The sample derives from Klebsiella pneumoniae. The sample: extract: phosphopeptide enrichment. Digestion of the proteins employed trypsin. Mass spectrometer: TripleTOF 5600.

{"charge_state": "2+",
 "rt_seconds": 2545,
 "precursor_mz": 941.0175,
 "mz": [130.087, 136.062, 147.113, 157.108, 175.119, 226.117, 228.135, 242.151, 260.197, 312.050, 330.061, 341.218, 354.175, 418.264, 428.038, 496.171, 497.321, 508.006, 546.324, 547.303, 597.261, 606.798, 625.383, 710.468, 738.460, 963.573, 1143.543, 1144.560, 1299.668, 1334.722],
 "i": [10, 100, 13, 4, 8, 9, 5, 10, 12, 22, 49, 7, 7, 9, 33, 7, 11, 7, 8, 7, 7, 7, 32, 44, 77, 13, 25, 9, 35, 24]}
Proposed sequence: RQVIQLPQQQDESALK
Est. probability: 99%
Alternative assignments: none
PTMs: none
Molecular formula: C80H137N25O27
Monoisotopic mass: 1880.0116 Da
Mass error: +4.7 ppm
Backbone bonds with an ion: 9 of 15
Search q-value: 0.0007
Precursor neutral mass: 1880.020 Da
Residues whose order the peaks leave open: R1-I4, P7-Q8, Q10-D11, S13-A14
Matched peaks:
- y1-17, 130.087
- y1, 147.113
- y2, 260.197
- int. QVI, 341.218
- int. PQQ, 354.175
- y4, 418.264
- b4, 497.321
- b9(2+), 546.324
- y5, 547.303
- int. PQQQD, 597.261
- b5, 625.383
- a6, 710.468
- b6, 738.460
- b8, 963.573
- y10, 1143.543
- b11, 1334.722